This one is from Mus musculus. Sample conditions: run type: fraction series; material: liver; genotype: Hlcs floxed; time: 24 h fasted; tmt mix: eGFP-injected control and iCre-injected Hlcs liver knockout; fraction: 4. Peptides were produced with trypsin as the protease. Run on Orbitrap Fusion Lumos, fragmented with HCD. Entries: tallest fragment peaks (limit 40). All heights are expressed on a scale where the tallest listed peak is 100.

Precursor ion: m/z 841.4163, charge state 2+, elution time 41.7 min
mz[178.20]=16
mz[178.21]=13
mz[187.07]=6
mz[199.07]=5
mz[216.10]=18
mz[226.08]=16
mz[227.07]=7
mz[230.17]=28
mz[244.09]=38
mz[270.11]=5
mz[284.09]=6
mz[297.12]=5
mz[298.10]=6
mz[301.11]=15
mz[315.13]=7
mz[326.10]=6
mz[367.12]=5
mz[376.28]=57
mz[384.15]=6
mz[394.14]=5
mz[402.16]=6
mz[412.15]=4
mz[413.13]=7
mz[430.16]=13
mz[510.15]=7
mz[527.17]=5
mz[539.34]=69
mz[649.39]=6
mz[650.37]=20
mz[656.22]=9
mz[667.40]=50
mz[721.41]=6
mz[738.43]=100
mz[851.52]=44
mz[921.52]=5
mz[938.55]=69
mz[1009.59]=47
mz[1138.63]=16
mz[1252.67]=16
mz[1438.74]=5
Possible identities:
  NEGENEASLAQYK(tmt)	high
Backbone bonds with an ion: 11 of 12 | From protein: Small ribosomal subunit protein mS35 (Mrps35, Q8BJZ4) | Location: 298-310 | Order not fixed by the main ion series: N1-E2
Matched peaks: int(EG) 187.07 | a2 216.10 | b2-H2O 226.08 | b2-NH3 227.07 | tag ion 230.17 | b2 244.09 | b3-NH3 284.09 | int(NEA-H2O) 297.12 | b3 301.11 | int(NEA) 315.13 | y1 376.28 | a4 402.16 | b4-H2O 412.15 | b4-NH3 413.13 | b4 430.16 | b5-NH3 527.17 | y2 539.34 | y3-H2O 649.39 | y3-NH3 650.37 | b6-NH3 656.22 | y3 667.40 | y4-NH3 721.41 | y4 738.43 | y5 851.52 | y6-NH3 921.52 | y6 938.55 | y7 1009.59 | y8 1138.63 | y9 1252.67 | y11 1438.74